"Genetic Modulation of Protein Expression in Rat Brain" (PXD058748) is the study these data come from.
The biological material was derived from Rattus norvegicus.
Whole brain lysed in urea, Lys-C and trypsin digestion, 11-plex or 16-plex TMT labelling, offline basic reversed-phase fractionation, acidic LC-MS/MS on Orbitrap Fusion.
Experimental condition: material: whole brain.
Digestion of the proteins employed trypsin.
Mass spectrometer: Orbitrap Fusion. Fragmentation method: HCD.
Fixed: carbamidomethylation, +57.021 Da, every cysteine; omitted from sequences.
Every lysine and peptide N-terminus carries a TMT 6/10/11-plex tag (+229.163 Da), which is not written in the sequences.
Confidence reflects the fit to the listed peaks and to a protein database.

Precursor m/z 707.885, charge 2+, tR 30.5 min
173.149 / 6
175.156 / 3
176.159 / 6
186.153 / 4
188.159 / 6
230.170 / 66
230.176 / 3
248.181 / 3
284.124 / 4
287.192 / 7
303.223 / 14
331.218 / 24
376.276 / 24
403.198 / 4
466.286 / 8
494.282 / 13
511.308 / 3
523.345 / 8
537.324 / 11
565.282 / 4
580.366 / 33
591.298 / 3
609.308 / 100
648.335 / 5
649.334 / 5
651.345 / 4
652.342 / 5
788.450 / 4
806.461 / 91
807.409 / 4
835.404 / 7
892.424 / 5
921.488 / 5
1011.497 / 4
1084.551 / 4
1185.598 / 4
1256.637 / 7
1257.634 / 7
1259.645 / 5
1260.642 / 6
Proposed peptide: TYDPEGFK 99%
Mods: only the fixed ones
Molecular formula: C60[13C]8H101N11[15N]2O19
Calculated monoisotopic mass: 1413.7546 Da
Matched intensity: 79%
Bonds covered: 6 of 7
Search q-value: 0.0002
Protein match: Diphosphoinositol polyphosphate phosphohydrolase 3-alpha (Nudt11, D3ZYH3)
Organism: Rattus norvegicus
Stretches of unproven order: P4-E5
Labelled peaks: 609.308 (b3); 806.461 (y5); 230.170 (cleaved tag); 580.366 (y3); 331.218 (b1); 376.276 (y1); 303.223 (a1); 494.282 (b2); 523.345 (y2); 466.286 (a2); 835.404 (b5); 921.488 (y6); 892.424 (b6); 284.124 (internal-PEG); 1084.551 (y7); 807.409 (a5); 788.450 (y5-H2O); 591.298 (b3-H2O)